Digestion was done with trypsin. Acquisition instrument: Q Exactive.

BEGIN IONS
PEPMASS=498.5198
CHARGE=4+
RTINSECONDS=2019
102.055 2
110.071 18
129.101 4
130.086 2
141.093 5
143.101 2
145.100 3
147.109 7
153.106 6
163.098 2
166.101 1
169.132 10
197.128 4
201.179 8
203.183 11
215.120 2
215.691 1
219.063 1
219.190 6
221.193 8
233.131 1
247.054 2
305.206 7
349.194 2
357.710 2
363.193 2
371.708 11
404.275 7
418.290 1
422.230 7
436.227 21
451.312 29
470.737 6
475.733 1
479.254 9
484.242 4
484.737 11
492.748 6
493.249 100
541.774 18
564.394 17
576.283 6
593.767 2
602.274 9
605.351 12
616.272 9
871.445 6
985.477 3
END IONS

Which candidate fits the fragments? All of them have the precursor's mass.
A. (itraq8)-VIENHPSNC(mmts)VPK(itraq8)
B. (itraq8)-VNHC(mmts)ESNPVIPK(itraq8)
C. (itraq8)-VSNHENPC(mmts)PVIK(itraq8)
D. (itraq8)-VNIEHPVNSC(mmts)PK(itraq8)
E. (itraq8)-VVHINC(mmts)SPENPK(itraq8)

C, (itraq8)-VSNHENPC(mmts)PVIK(itraq8).

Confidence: 99%
Peaks accounted for: 451.312 y1; 564.394 y2; 404.275 b1; 605.351 b3; 371.708 b4++; 871.445 b5; 436.227 b5++; 985.477 b6; 493.249 b6++; 541.774 b7++; 616.272 b8++; 363.193 b4-NH3++; 484.242 b6-H2O++; 484.737 b6-NH3++; 247.054 PC(mmts) internal; 102.055 immonium E; 110.071 immonium H; 305.206 intact tag